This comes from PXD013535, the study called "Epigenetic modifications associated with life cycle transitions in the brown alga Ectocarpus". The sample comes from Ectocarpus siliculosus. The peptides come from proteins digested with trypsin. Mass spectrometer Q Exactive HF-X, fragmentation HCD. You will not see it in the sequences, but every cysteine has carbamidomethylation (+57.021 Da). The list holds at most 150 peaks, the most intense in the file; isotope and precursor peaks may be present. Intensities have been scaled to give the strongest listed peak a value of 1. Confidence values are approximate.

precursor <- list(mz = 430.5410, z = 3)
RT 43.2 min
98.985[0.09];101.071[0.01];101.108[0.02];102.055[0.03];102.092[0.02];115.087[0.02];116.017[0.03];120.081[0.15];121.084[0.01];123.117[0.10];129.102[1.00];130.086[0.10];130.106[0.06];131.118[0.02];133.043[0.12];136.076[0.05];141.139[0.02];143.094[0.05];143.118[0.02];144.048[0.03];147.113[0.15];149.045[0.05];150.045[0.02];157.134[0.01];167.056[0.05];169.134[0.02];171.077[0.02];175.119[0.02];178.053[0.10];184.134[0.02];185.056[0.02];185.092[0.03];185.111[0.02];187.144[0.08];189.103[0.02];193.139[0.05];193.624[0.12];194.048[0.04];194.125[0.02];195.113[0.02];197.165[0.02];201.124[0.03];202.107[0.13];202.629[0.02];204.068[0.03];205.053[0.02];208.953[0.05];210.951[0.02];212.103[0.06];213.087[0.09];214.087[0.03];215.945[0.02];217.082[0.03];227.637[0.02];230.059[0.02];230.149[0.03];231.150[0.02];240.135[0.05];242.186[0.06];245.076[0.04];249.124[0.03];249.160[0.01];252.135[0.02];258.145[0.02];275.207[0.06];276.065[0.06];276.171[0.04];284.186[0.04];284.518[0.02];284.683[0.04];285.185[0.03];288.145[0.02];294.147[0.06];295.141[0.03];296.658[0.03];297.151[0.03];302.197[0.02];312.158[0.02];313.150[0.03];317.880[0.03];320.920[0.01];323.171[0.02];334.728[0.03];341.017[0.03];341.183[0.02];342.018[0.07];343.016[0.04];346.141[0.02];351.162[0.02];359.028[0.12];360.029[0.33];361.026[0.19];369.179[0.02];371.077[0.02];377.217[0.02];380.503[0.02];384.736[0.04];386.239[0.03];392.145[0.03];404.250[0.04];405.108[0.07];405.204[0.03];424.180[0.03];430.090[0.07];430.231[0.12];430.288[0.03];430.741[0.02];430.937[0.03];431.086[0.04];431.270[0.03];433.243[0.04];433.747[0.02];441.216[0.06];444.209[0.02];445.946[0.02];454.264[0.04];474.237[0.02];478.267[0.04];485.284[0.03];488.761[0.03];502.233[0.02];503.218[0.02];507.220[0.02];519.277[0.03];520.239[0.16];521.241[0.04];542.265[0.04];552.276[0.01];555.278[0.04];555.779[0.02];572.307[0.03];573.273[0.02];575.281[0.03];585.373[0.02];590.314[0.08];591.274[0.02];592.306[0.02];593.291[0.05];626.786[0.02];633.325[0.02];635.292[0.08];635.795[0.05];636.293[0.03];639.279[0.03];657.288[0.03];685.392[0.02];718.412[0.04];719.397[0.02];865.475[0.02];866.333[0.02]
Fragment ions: a1 101.108, Imm-E 102.055, Imm-F 120.081, Imm-F isotope 121.084, y1-H2O 129.102, y1-NH3 130.086, y1-H2O isotope 130.106, y1 147.113, y2-CH4SO 230.149, b2 276.171, y2 294.147, a3 377.217, y3 441.216, y4-CH4SO 478.267, b4-H2O 502.233, b4-NH3 503.218, b4 520.239, b4 isotope 521.241, y4 542.265, y5-CH4SO 593.291, b5 633.325, y5-H2O 639.279, y5 657.288
Match: KFEDIDTFM[Oxidation]K 0.90
Precursor error: +0.2 ppm | Explained intensity: 31% | Bonds covered: 7 of 9 | Protein: Uncharacterized protein (Esi_0003_0221, D7FW46) | Location: 72-81 | Organism: Ectocarpus siliculosus | Order not fixed by the main ion series: K1-F2, E3-D4